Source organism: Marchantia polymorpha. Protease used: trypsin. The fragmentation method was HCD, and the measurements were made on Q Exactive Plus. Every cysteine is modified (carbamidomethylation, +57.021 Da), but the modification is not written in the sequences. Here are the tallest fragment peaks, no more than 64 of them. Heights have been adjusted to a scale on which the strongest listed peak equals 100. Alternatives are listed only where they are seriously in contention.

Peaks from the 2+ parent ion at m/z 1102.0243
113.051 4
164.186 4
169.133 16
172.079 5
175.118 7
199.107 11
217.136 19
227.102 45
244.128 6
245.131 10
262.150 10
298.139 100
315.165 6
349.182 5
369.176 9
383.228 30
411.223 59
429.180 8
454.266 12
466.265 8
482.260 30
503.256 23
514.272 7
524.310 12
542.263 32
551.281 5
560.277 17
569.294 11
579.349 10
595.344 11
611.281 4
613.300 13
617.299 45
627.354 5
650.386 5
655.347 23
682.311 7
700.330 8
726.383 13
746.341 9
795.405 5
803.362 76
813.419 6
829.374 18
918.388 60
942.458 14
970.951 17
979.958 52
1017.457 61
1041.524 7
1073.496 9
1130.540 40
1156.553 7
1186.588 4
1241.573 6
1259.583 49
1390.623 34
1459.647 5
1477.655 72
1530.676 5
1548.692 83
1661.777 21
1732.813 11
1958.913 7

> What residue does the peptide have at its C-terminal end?
R, that is, arginine.

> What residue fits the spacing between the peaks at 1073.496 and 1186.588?
Spacing 113.092 -> leucine or isoleucine (L/I), residue mass 113.084.

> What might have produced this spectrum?
LMPEAIASMEIVDGEGGPGSSR
Posterior probability: 99%
Other possibilities: none

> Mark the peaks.
175.118 y1, 199.107 int(PE-CO), 217.136 a2, 227.102 int(PE), 245.131 b2, 262.150 y2, 298.139 int(PEA), 349.182 y3, 411.223 int(PEAI), 429.180 int(MPEA), 482.260 int(PEAIA), 503.256 y5, 542.263 b5, 560.277 y6, 569.294 int(PEAIAS), 617.299 y7, 627.354 a6, 655.347 b6, 726.383 b7, 746.341 y8, 795.405 b8-H2O, 803.362 y9, 813.419 b8, 918.388 y10, 970.951 y20-H2O++, 979.958 y20++, 1017.457 y11, 1073.496 b10, 1130.540 y12, 1186.588 b11, 1241.573 y13-H2O, 1259.583 y13, 1390.623 y14, 1459.647 y15-H2O, 1477.655 y15, 1530.676 y16-H2O, 1548.692 y16, 1661.777 y17, 1732.813 y18, 1958.913 y20

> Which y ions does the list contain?
y1, y2, y3, y5, y6, y7, y8, y9, y10, y11, y12, y13, y14, y15, y16, y17, y18 and y20.

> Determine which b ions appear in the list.
b2, b5, b6, b7, b8, b10 and b11.